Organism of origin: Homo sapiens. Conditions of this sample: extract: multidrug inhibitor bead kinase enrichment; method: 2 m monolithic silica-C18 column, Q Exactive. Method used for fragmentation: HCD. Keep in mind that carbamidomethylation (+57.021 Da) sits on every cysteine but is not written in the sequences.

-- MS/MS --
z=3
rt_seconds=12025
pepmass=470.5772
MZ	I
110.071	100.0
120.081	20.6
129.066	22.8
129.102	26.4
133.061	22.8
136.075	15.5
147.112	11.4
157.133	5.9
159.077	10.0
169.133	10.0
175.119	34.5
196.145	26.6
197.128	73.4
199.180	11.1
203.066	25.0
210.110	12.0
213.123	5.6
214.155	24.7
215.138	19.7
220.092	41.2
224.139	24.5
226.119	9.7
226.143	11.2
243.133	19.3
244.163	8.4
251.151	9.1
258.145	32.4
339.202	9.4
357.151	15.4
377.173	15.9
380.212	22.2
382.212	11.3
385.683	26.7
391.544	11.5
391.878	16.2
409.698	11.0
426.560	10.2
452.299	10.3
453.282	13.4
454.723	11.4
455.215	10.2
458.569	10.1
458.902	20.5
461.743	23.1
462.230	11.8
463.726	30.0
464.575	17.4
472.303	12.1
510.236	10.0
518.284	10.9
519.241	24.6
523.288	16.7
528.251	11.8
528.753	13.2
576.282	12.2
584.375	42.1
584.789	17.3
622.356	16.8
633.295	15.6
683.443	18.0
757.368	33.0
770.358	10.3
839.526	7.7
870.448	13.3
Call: QILEGVHYLHSN
Posterior probability: 99%
Chemical formula: C63H96N18O19; Calculated monoisotopic mass: 1408.7099 Da; Precursor error: -0.1 ppm; Share of listed intensity explained: 52%; Cleavages seen: 8 of 11; Observed mass: 1408.710 Da; Residues whose order the peaks leave open: Q1-I2, G5-V6, Y8-L9
Labelled peaks: 110.071 immonium H, 133.061 y_1, 136.075 immonium Y, 203.066 y_2-17, 214.155 a_2, 215.138 LE-28 internal, 220.092 y_2, 224.139 b_2-18, 243.133 LE internal, 251.151 LH internal, 357.151 y_3, 377.173 y_6-17(2+), 380.212 b_7-18(2+), 385.683 y_6(2+), 454.723 y_8-18(2+), 455.215 y_8-17(2+), 461.743 b_8-18(2+), 462.230 b_8-17(2+), 463.726 y_8(2+), 464.575 p-18(3+), 518.284 b_9-18(2+), 519.241 y_9-18(2+), 523.288 b_5-18, 528.251 y_9(2+), 528.753 y_9(2+)+i, 576.282 y_10-17(2+), 584.789 y_10(2+), 622.356 b_6-18, 633.295 y_5, 770.358 y_6